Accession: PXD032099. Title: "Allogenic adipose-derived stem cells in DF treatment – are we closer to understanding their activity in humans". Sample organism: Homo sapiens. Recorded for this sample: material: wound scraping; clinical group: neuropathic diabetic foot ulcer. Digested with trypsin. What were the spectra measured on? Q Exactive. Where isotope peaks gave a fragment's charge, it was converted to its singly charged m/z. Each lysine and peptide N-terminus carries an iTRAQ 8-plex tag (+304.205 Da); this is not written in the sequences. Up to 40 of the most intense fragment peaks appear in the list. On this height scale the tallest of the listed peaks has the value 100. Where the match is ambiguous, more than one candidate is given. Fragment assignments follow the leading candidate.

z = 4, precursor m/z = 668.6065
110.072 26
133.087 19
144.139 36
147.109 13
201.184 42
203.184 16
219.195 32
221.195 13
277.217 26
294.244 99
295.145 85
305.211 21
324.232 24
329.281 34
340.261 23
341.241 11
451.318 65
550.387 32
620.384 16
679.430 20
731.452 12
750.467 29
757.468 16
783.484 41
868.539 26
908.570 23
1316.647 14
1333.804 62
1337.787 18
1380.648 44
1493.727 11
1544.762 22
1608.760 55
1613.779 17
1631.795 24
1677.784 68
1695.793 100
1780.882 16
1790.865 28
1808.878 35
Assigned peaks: b(12) 1695.793 | b(12)-H2O 1677.784 | y(1) 451.318 | b(11) 1608.760 | b(9) 1380.648 | b(13) 1808.878 | y(2) 550.387 | y(4) 750.467 | b(13)-H2O 1790.865 | b(12)-CH4SO 1631.795 | b(11)-CH4SO 1544.762 | cleaved tag 305.211 | y(3) 679.430 | a(13) 1780.882 | b(9)-CH4SO 1316.647 | b(10) 1493.727
Likeliest peptide: SM[+15.9949]DNNRNLDLDSIIAEVK
P(correct): 99%
Modifications: oxidation on M2
Calculated monoisotopic mass: 2670.4108 Da
Intensity explained: 44%
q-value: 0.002
Precursor neutral mass: 2670.397 Da
Specificity: one end was not made by the enzyme
Residues whose order the peaks leave open: S1-D9